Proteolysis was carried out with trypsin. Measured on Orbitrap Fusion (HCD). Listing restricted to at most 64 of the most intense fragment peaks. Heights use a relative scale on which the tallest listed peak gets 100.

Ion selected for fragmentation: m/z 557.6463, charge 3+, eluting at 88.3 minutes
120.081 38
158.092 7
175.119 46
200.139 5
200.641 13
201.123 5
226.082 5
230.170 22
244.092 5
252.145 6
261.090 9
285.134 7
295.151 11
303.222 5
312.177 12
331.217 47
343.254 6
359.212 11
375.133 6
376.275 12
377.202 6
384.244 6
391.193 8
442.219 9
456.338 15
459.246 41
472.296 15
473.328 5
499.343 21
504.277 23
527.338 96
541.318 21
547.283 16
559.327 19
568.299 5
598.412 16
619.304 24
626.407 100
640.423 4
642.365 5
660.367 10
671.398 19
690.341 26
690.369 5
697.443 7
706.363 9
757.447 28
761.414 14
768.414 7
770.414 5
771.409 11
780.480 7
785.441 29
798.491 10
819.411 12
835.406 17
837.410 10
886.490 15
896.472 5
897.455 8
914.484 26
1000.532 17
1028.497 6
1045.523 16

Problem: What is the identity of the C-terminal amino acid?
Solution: R, arginine.

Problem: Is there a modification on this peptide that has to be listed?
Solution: Yes, as follows: a TMT 6/10/11-plex tag on the N-terminus.

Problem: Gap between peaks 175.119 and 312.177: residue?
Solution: The residue mass of histidine (H) is 137.059, which matches the gap of 137.058.

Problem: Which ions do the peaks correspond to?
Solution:
y_1 +R 175.119
y_2 +H 312.177
y_3 +F 459.246
y_5 +LV 671.398
y_6 +N 785.441
y_7 +E 914.484
y_8 +M 1045.523
b_1 +(tmt)-T 331.217
b_3 +PV 527.338
b_4 +V 626.407
b_5 +M 757.447
b_6 +E 886.490
b_7 +N 1000.532
y_1-NH3 158.092
y_2-NH3 295.151
y_3-NH3 442.219
y_6-NH3 768.414
y_7-H2O 896.472
y_7-NH3 897.455
y_8-NH3 1028.497
a_1 303.222
a_3 499.343
a_4 598.412
internal EN-H2O 226.082
internal EN 244.092
internal ME 261.090
internal FH 285.134
internal MEN 375.133
imm F 120.081
tag ion 230.170

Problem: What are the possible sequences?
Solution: (tmt)-TPVVMENLVFHR
Posterior probability: 99%
Probably mixed in: (tmt)-ELSM(ox)EFADITDR, charge 3, m/z 557.94; its peaks: y_3 391.193, b_2 472.296, y_4 504.277, b_3 559.327, y_5 619.304, y_6 690.341, b_4 706.363, b_5 835.406, y_7 837.410